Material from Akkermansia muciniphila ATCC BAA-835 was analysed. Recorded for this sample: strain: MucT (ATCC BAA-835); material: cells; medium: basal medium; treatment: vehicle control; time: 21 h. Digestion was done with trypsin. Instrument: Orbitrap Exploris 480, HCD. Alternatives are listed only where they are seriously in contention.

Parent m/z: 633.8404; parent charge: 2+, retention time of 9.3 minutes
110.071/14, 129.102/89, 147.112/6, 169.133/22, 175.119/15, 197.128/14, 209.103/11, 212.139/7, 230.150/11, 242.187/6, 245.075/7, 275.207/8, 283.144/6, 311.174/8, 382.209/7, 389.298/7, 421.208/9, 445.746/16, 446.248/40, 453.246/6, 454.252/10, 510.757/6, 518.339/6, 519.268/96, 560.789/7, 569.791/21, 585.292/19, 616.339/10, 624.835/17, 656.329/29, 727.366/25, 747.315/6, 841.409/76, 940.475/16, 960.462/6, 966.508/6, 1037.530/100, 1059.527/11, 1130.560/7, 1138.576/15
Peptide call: KTPVNAAMAAHR
Estimated confidence: 0.99
Competing matches: none
Mods: none
Calculated mass: 1265.6663 Da
Error: -0.0 ppm
Intensity explained: 70%
Precursor neutral mass: 1265.666 Da
Residues whose order the peaks leave open: A9-H11
Interpreted peaks: {"175.119": "y1+ +R", "454.252": "y4+ +AAH", "585.292": "y5+ +M", "656.329": "y6+ +A", "727.366": "y7+ +A", "841.409": "y8+ +N", "421.208": "y8++", "940.475": "y9+ +V", "1037.530": "y10+ +P", "519.268": "y10++", "1138.576": "y11+ +T", "569.791": "y11++", "230.150": "b2+ +KT", "510.757": "y10-NH3++", "560.789": "y11-H2O++", "212.139": "b2-H2O+", "624.835": "precursor-H2O++", "169.133": "internal PV-CO", "197.128": "internal PV", "209.103": "internal AH", "311.174": "internal PVN", "382.209": "internal PVNA", "453.246": "internal PVNAA", "110.071": "Imm-H"}